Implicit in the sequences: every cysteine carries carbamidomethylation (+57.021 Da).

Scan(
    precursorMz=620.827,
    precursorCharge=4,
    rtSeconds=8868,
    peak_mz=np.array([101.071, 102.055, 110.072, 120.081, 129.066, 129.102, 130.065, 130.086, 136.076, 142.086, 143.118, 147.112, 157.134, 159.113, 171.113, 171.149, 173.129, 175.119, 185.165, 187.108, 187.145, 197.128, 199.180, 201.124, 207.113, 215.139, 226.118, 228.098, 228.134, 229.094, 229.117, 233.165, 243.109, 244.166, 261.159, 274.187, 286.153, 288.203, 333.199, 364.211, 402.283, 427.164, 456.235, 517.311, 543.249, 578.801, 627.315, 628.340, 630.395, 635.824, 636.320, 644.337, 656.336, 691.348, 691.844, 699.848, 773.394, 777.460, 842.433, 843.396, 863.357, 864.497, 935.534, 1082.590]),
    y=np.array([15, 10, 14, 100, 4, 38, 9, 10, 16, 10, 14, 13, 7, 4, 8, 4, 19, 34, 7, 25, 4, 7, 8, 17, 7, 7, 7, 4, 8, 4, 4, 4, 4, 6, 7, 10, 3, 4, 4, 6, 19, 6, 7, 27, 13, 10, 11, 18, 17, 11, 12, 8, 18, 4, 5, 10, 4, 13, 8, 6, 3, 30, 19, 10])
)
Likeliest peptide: (+43.01)-EREQIMVLNNKFASFIDKVR
Match confidence: 50%
Other possibilities: EREQIMVLNNK(+43.01)FASFIDKVR [40%]
The doubt is over which residue is modified.
Source protein: Keratin, type II cytoskeletal 1b (KRT77, Q7Z794) | Location: 164-183 | Species: Homo sapiens | Observed mass: 2479.279 Da
Interpreted peaks (top candidate): 120.081 = F immonium, 175.119 = y1, 864.497 = y7, 517.311 = y4, 402.283 = y3, 935.534 = y8, 201.124 = internal ID-CO, 630.395 = y5, 101.071 = Q immonium, 777.460 = y6, 636.320 = b10++ 13C, 635.824 = b10++, 102.055 = E immonium, 578.801 = b9++, 1082.590 = y9, 274.187 = y2, 228.134 = internal LN, 261.159 = internal FI, 691.844 = b11-NH3++ 13C, 229.117 = internal ID, 691.348 = b11-NH3++, 229.094 = internal NN, 233.165 = internal FI-CO, 773.394 = b12++, 286.153 = internal RE

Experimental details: The sample was sourced from Homo sapiens. Sample details: material: peripheral blood mononuclear cells; treatment: inflammatory stimulation plus dexamethasone; extract: nuclear proteins; method: Q Exactive LC-MS/MS. MS/MS fragmentation: HCD.